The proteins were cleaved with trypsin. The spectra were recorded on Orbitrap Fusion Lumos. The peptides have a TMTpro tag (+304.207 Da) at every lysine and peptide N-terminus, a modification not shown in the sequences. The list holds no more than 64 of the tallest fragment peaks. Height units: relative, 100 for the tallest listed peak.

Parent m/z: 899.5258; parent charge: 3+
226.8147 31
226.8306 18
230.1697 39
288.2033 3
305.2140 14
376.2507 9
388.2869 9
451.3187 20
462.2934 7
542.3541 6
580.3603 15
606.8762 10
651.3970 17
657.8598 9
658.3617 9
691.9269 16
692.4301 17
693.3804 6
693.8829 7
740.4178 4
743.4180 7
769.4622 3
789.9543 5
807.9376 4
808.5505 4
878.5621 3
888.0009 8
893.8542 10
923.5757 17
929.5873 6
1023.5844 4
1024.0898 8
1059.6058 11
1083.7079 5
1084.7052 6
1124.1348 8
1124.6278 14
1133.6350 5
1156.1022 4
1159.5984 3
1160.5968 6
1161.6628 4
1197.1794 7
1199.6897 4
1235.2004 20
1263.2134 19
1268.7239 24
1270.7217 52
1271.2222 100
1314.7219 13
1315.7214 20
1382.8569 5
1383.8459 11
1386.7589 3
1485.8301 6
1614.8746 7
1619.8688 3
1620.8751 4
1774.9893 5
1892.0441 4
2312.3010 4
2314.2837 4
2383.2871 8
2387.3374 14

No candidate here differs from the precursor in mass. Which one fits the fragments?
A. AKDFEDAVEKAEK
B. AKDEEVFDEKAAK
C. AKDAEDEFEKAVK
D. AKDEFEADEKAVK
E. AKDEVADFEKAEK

The peptide is AKDFEDAVEKAEK (A).

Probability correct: 99%
Fragment matches: 305.2140 = cleaved tag, 376.2507 = b(1), 451.3187 = y(1), 462.2934 = b(3)(2+), 542.3541 = y(4)(2+), 580.3603 = y(2), 606.8762 = y(5)(2+), 651.3970 = y(3), 657.8598 = b(6)(2+), 658.3617 = b(6)(2+) 13C, 691.9269 = y(7)(2+), 692.4301 = y(7)(2+) 13C, 693.3804 = b(7)(2+), 693.8829 = b(7)(2+) 13C, 808.5505 = b(2), 893.8542 = parent-NH3(3+), 923.5757 = b(3), 1023.5844 = b(10)(2+), 1024.0898 = b(10)(2+) 13C, 1083.7079 = y(4), 1199.6897 = b(5), 1314.7219 = b(6), 1315.7214 = b(6) 13C, 1382.8569 = y(7)